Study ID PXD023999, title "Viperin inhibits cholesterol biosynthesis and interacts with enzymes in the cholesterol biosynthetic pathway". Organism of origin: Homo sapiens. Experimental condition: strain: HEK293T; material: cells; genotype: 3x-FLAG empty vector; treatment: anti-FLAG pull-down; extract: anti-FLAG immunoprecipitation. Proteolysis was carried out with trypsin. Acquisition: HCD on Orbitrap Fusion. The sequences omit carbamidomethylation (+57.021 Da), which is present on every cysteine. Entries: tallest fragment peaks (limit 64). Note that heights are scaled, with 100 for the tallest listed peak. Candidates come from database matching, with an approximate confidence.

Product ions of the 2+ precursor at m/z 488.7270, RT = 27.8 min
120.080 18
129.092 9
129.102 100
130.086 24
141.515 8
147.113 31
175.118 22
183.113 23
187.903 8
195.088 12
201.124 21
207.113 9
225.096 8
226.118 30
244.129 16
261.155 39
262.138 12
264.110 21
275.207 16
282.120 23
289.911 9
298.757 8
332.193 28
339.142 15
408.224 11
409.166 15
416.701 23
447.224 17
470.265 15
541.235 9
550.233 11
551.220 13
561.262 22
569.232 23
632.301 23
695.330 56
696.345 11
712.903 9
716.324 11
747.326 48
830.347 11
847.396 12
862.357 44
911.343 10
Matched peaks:
147.113 → y1 +K
261.155 → y2 +N
408.224 → y3 +F
695.330 → y6 +GTE
416.701 → y7++ +H
282.120 → b3 +SGH
339.142 → b4 +G
569.232 → b6 +TE
830.347 → b8 +FN
129.102 → y1-H2O
130.086 → y1-NH3
244.129 → y2-NH3
264.110 → b3-H2O
551.220 → b6-H2O
541.235 → a6
120.080 → imm. F
Interpretation: SGHGTEFNK
Match confidence: 0.99
Modifications: none
Mass error: -1.6 ppm
Share of listed intensity explained: 48%
Bond coverage: 6 of 8
Source protein: Zinc finger protein 638 (ZNF638, Q14966)
Organism: Homo sapiens
Neutral mass: 975.439 Da
Further peaks fit a co-eluting peptide: LDDANDAGGK (2+, m/z 488.22): y4 332.193, y6 561.262, y7 632.301, y8 747.326, y9 862.357